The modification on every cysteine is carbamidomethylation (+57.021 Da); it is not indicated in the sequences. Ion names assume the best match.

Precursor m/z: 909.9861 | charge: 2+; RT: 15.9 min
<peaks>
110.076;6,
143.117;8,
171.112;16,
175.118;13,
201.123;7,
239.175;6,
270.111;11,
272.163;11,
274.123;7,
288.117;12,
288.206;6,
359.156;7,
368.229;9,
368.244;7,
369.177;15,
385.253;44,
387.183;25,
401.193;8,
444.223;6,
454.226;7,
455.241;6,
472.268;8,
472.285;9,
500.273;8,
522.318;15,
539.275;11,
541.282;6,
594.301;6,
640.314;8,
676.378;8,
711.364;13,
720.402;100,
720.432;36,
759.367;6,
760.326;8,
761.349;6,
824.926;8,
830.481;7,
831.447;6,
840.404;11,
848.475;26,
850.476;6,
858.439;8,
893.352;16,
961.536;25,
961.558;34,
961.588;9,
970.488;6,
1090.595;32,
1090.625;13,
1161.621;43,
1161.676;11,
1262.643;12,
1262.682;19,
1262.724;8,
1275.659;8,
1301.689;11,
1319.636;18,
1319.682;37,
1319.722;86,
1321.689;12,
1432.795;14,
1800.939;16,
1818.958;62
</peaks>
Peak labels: 175.12 [y1 +R], 288.21 [y2 +I], 385.25 [y3 +P], 522.32 [y4 +H], 720.40 [y6 +PT], 848.48 [y7 +Q], 961.56 [y8 +L], 1090.60 [y9 +E], 1161.62 [y10 +A], 1262.68 [y11 +T], 1319.72 [y12 +G], 1432.80 [y13 +I], 824.93 [y15^2 +TD], 171.11 [b2 +VA], 272.16 [b3 +T], 387.18 [b4 +D], 500.27 [b5 +I], 368.23 [y3-17], 831.45 [y7-17], 472.29 [y8-18^2], 1301.69 [y12-18], 369.18 [b4-18], 539.28 [b6-18], 711.36 [b8-18], 840.40 [b9-18], 143.12 [a2], 1818.96 [precursor], 288.12 [int(ATD)], 359.16 [int(GTAE)]
Candidate peptides:
  VATDIGTAELQPTHPIR (confidence 0.99)
Molecular formula: C79H131N23O26; Error: -3.2 ppm; Share of listed intensity explained: 64%; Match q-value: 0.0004; Observed mass: 1817.958 Da; Order not fixed by the main ion series: V1-A2, P12-T13

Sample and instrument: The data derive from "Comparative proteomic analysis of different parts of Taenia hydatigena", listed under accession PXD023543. The analysed material came from Taenia hydatigena. The study compares the proteomes of two parts of the larval cyst (Cysticercus tenuicollis) of the canine tapeworm Taenia hydatigena: the scolex (CS) and the cyst without the scolex (CWS). The cysts were collected from the mesentery of slaughtered sheep and profiled by label-free LC-MS/MS, with selected proteins validated by Western blotting. The protease here was trypsin. The mass spectrometer was TripleTOF 5600.